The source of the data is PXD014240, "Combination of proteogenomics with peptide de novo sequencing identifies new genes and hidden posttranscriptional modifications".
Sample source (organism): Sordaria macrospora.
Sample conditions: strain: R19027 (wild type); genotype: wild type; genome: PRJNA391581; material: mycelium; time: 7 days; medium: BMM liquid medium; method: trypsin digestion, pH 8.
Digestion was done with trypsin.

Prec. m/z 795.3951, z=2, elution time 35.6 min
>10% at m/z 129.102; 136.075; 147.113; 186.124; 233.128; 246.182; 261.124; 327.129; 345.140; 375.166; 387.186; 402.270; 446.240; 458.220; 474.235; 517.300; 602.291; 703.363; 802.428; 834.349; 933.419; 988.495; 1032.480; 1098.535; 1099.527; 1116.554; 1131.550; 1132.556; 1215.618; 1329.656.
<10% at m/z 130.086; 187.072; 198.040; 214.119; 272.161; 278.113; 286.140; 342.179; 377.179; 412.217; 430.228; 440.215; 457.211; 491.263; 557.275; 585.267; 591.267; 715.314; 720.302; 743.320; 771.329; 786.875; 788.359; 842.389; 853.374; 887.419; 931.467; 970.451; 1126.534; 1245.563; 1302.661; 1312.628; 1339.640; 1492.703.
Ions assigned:
- 147.113: y1 +K
- 246.182: y2 +V
- 402.270: y4 +GV
- 517.300: y5 +D
- 703.363: y7 +GE
- 802.428: y8 +V
- 931.467: y9 +E
- 988.495: y10 +G
- 1116.554: y11 +Q
- 1215.618: y12 +V
- 1329.656: y13 +N
- 261.124: b2 +PY
- 375.166: b3 +N
- 474.235: b4 +V
- 602.291: b5 +Q
- 788.359: b7 +GE
- 887.419: b8 +V
- 129.102: y1-H2O
- 130.086: y1-NH3
- 1098.535: y11-H2O
- 1099.527: y11-NH3
- 1312.628: y13-NH3
- 457.211: b4-NH3
- 585.267: b5-NH3
- 771.329: b7-NH3
- 233.128: a2
- 446.240: a4
- 786.875: prec-NH3++
- 186.124: int(NV-CO)
- 187.072: int(GE)
- 214.119: int(NV)
- 278.113: int(YN)
- 286.140: int(GEV)
- 342.179: int(NVQ)
- 377.179: int(YNV)
- 136.075: imm(Y)
Shortlist:
1) PYNVQGEVGEDGVVK (99%)
Formula: C69H108N18O25; Calculated mass: 1588.7733 Da; Matched intensity: 73%; Bonds covered: 11 of 14; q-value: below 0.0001; From protein: Tryptophan--tRNA ligase, cytoplasmic (SMACR_06611, A0A8S8ZID7); Precursor neutral mass: 1588.776 Da; Termini: one end was not made by the enzyme; Order not fixed by the main ion series: P1-Y2, G9-E10, G12-V13